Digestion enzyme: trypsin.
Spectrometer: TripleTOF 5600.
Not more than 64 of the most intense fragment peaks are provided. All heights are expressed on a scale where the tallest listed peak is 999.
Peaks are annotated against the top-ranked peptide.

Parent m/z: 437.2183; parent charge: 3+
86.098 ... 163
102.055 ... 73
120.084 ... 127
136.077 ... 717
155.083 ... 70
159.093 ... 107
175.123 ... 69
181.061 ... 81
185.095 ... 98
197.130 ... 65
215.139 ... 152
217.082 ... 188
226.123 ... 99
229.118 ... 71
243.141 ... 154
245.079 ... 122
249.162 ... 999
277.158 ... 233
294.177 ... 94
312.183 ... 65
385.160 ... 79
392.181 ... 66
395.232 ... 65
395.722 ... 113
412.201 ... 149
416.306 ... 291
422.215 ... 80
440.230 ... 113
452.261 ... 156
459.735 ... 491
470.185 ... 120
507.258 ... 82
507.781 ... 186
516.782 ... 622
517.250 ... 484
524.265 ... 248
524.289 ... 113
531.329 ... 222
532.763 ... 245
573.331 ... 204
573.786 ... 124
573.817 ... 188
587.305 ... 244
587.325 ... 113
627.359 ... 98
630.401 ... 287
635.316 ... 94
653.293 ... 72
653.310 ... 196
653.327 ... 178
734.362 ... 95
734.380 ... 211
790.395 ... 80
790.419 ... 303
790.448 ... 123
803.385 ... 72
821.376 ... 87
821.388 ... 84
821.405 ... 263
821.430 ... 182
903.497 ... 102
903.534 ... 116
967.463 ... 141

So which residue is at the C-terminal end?
Arginine (R).

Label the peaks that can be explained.
312.183: y2
440.230: y3
587.305: y4
734.380: y5
821.405: y6
459.735: y7 2+
517.250: y8 2+
573.786: y9 2+
277.158: b2
392.181: b3
803.385: y6-H2O
249.162: a2
86.098: immonium L/I
136.077: immonium Y

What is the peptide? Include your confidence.
1. YLDPSFFQHR 0.99

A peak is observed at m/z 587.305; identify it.
m/z: 587.305 | Ion: y4 | Description: the last 4 residues (FQHR), charge 1+

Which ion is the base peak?
m/z 249.162 is due to a2, that is, the first 2 residues (YL), charge 1+, minus CO.

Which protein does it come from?
Transmembrane 9 superfamily member 3 (TM9SF3, Q9HD45), residues 211 to 220.

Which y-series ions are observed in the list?
y2, y3, y4, y5, y6, y7, y8 and y9.